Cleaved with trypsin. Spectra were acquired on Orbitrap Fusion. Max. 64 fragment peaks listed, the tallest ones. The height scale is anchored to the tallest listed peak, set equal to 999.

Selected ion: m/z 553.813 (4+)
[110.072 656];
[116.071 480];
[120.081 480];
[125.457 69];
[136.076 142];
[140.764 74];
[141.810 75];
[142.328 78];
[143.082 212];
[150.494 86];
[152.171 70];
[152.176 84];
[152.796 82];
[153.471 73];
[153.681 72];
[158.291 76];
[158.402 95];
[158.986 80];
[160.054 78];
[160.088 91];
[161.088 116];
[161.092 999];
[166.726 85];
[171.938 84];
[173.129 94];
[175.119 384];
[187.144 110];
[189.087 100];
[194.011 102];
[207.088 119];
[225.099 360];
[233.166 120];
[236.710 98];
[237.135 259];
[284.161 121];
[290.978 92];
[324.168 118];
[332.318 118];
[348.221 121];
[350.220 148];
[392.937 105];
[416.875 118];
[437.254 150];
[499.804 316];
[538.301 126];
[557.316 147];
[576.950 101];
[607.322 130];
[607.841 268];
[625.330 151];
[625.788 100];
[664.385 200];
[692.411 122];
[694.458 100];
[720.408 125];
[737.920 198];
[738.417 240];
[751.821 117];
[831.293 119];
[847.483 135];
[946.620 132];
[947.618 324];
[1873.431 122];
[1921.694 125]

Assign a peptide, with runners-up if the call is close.
1. STLVHSLFLTDLYK[+304.2071]DR, very high, 99%

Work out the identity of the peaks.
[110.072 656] immonium H;
[116.071 480] ?;
[120.081 480] immonium F;
[125.457 69] ?;
[136.076 142] immonium Y;
[140.764 74] ?;
[141.810 75] ?;
[142.328 78] ?;
[143.082 212] ?;
[150.494 86] ?;
[152.171 70] ?;
[152.176 84] ?;
[152.796 82] ?;
[153.471 73] ?;
[153.681 72] ?;
[158.291 76] ?;
[158.402 95] ?;
[158.986 80] ?;
[160.054 78] ?;
[160.088 91] ?;
[161.088 116] ?;
[161.092 999] a2;
[166.726 85] ?;
[171.938 84] ?;
[173.129 94] ?;
[175.119 384] y1;
[187.144 110] ?;
[189.087 100] b2;
[194.011 102] ?;
[207.088 119] internal HS-18;
[225.099 360] internal HS;
[233.166 120] ?;
[236.710 98] ?;
[237.135 259] internal VH;
[284.161 121] b3-18;
[290.978 92] ?;
[324.168 118] internal VHS;
[332.318 118] ?;
[348.221 121] ?;
[350.220 148] internal LVH;
[392.937 105] ?;
[416.875 118] ?;
[437.254 150] internal LVHS;
[499.804 316] y5^2+;
[538.301 126] b5;
[557.316 147] y6^2+;
[576.950 101] ?;
[607.322 130] b6-18;
[607.841 268] y7^2+;
[625.330 151] b6;
[625.788 100] ?;
[664.385 200] y8^2+;
[692.411 122] ?;
[694.458 100] ?;
[720.408 125] b7-18;
[737.920 198] y9^2+;
[738.417 240] b7;
[751.821 117] ?;
[831.293 119] ?;
[847.483 135] ?;
[946.620 132] ?;
[947.618 324] ?;
[1873.431 122] ?;
[1921.694 125] ?

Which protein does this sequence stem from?
Septin-5 (Septin5, Q9Z2Q6), residues 58 to 73 (other genes whose proteins hold it: 1).

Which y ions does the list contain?
y1, y5, y6, y7, y8 and y9.